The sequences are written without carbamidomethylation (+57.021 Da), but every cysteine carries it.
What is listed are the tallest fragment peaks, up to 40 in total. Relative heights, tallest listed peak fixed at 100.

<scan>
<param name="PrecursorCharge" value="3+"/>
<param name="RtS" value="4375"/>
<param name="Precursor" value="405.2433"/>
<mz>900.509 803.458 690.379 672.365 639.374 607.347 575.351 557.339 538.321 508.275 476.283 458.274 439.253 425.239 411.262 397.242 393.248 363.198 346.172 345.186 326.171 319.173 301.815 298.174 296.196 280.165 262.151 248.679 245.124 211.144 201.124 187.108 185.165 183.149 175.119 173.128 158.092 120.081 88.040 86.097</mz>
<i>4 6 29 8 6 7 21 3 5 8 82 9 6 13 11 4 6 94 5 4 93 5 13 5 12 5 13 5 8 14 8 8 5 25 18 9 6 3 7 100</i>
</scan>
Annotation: y1 +R = 175.12, y2 +S = 262.15, y3 +T = 363.20, y4 +L = 476.28, y5 +V = 575.35, y6 +D = 690.38, y7 +I = 803.46, y8 +P = 900.51, b2 +IS = 201.12, b4 +IP = 411.26, b6 +ID = 639.37, y1-17 = 158.09, y2-17 = 245.12, y3-18 = 345.19, y3-17 = 346.17, y4-18 = 458.27, y5-18 = 557.34, y6-18 = 672.37, b3-18 = 296.20, b4-18 = 393.25, a2 = 173.13, int(IP-28) = 183.15, int(IP) = 211.14, int(SIP-18) = 280.17, int(SIP) = 298.17, int(PID) = 326.17, int(PIDV) = 425.24, int(IPID) = 439.25, int(PIDVL) = 538.32, Imm-L/I = 86.10, Imm-D = 88.04
Peptide call: ISIPIDVLTSR (0.99)
Modified residues: none; Chemical formula: C54H96N14O17; Calculated mass: 1212.7078 Da; Mass error: +0.2 ppm; Intensity explained: 91%; Bond coverage: 9 of 10; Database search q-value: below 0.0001; From protein: PRA1 family protein (SMACR_05955, A0A8S8ZVW3); Position in protein: 62-72; Species: Sordaria macrospora; Neutral mass: 1212.708 Da

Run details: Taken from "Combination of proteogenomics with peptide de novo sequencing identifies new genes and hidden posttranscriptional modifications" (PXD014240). Organism(s): Sordaria macrospora. Sample details: strain: R19027 (wild type); genotype: wild type; genome: PRJNA391581; material: mycelium; time: 7 days; medium: BMM liquid medium; method: trypsin digestion, pH 8. For digestion, trypsin was used.